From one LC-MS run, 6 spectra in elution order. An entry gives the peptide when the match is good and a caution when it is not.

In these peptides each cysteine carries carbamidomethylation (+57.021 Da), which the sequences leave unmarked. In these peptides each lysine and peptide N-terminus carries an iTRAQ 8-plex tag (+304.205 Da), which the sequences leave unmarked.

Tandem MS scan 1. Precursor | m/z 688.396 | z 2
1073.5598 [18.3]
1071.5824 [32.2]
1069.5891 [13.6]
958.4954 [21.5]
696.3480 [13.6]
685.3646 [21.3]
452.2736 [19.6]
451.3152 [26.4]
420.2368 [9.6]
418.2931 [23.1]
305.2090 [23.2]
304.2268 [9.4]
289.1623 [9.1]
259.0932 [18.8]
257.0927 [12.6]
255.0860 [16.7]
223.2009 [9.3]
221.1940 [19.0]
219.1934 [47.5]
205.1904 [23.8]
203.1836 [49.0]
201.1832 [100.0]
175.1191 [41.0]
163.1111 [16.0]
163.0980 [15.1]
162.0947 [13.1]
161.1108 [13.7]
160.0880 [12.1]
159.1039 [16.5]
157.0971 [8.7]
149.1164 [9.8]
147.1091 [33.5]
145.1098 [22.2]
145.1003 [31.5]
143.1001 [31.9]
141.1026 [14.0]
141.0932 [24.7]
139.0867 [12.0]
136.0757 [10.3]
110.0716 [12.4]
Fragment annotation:
175.1191	y1
685.3646	y6
958.4954	y9
418.2931	b1
Assignment: ISSVPAINN[Deamidated]R - 30% or ISSVPAIN[Deamidated]NR - 10%
Precursor neutral mass: 1374.777 Da

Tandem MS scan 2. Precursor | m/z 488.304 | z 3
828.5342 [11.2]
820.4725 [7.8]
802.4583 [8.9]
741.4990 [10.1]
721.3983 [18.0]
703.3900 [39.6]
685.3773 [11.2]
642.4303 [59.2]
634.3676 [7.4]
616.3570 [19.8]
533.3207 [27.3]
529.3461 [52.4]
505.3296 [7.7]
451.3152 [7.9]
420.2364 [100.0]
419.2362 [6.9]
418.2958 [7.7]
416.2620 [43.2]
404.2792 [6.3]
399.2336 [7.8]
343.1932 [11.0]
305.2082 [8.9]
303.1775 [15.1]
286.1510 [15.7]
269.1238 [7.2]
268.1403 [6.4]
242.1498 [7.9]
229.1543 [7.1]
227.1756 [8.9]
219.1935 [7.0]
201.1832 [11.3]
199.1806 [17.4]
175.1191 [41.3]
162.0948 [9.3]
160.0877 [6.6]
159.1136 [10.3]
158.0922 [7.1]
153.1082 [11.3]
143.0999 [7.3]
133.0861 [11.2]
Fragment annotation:
175.1191	y1
303.1775	y2
416.2620	y3
529.3461	y4
642.4303	y5
741.4990	y6
828.5342	y7
420.2364	b1
533.3207	b2
634.3676	b3
721.3983	b4
820.4725	b5
158.0922	y1-NH3
286.1510	y2-NH3
399.2336	y3-NH3
616.3570	b3-H2O
703.3900	b4-H2O
802.4583	b5-H2O
505.3296	a2
199.1806	internal LI-CO
227.1756	internal LI
242.1498	internal LQ
Assignment: DLTSVLILQR at M+1 - 99%
Elemental formula: C58[13C]7H116N17[15N]O19 | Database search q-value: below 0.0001 | Precursor neutral mass: 1461.890 Da (M+1 peak)

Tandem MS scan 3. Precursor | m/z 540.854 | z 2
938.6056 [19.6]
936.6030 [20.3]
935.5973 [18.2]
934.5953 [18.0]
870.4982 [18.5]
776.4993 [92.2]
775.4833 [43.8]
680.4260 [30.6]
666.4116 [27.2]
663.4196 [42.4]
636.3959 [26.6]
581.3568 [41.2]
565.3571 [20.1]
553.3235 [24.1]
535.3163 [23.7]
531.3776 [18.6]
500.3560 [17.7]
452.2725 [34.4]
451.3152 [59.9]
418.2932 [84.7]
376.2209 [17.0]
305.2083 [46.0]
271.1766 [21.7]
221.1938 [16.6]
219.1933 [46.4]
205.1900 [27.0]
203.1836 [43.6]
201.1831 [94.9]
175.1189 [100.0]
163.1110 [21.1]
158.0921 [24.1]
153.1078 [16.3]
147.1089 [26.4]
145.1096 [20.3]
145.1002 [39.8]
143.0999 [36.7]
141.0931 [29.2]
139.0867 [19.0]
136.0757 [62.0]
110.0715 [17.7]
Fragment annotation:
175.1189	y1
452.2725	b1
565.3571	b2
636.3959	b3
158.0921	y1-NH3
Assignment: FLAVLGR at M+1 - 35%
Precursor neutral mass: 1079.693 Da (M+1 peak)

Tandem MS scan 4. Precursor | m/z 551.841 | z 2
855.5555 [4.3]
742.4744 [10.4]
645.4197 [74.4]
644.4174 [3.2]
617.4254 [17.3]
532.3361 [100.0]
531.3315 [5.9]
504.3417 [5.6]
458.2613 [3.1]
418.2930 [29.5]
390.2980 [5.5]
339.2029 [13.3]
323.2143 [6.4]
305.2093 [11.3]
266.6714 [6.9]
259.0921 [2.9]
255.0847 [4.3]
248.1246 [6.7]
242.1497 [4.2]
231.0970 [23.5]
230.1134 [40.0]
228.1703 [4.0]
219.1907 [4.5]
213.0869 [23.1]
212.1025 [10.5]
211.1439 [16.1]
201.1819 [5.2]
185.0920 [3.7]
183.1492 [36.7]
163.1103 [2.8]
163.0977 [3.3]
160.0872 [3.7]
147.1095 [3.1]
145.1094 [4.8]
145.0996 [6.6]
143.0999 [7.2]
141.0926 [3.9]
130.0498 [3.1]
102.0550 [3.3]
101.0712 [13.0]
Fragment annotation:
248.1246	y2
458.2613	y4
418.2930	b1
532.3361	b2
645.4197	b3
742.4744	b4
855.5555	b5
102.0550	y1-H2O
230.1134	y2-H2O
231.0970	y2-NH3
390.2980	a1
504.3417	a2
617.4254	a3
183.1492	internal LP-CO
211.1439	internal LP
242.1497	internal IQ
339.2029	internal PIQ
101.0712	imm Q
305.2093	whole tag
Assignment: INLPIQT - 95%
Elemental formula: C43[13C]7H87N12[15N]O14 | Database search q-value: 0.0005 | Precursor neutral mass: 1101.667 Da

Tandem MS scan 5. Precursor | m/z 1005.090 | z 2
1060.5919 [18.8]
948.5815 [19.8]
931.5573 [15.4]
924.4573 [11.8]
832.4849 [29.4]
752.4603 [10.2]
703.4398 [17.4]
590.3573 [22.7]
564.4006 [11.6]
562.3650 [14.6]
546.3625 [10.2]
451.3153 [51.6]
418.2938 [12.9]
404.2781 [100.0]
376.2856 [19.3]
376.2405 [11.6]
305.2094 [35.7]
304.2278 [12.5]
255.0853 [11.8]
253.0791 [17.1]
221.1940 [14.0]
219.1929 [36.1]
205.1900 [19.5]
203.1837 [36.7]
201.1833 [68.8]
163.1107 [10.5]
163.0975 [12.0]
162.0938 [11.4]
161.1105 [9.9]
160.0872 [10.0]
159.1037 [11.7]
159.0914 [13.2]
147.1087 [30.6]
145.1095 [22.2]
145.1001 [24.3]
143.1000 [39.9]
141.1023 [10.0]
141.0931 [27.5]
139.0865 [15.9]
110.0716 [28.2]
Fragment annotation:
451.3153	y1
564.4006	y2
752.4603	y4
948.5815	y6
404.2781	b1
590.3573	b2
703.4398	b3
832.4849	b4
931.5573	b5
1060.5919	b6
376.2856	a1
562.3650	a2
159.0914	imm W
305.2094	whole tag
Assignment: VWLEVEPVGMLK at M+1 - 99%
Elemental formula: C80[13C]14H154N20[15N]2O23S | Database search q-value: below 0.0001 | Precursor neutral mass: 2008.165 Da (M+1 peak)

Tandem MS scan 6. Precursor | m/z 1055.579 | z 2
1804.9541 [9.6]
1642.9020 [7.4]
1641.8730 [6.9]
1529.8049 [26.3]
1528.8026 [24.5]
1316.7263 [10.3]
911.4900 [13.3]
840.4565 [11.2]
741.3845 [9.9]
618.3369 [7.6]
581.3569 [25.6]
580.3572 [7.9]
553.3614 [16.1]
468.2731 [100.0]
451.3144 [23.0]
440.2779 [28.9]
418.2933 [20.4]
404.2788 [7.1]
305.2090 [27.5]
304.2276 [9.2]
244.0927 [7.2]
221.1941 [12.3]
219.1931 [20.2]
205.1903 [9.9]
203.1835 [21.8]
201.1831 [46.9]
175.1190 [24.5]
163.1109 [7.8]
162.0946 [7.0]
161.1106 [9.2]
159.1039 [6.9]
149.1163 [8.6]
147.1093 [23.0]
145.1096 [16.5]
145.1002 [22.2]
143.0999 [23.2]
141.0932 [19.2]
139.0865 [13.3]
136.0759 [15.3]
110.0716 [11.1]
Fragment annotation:
175.1190	y1
618.3369	y5
1316.7263	y11
1528.8026	y13
1641.8730	y14
468.2731	b1
581.3569	b2
440.2779	a1
553.3614	a2
136.0759	imm Y
305.2090	whole tag
1529.8049	y13+i
Assignment: YLPDTLLLEECGLLR at M+1 - 80%
Precursor neutral mass: 2109.143 Da (M+1 peak)

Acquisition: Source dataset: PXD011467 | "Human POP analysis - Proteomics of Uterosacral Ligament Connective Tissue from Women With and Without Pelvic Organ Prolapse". Sampled organism(s): Homo sapiens. Recorded for this sample: material: uterosacral ligament connective tissue. The digesting enzyme was trypsin. MS instrument: Q Exactive.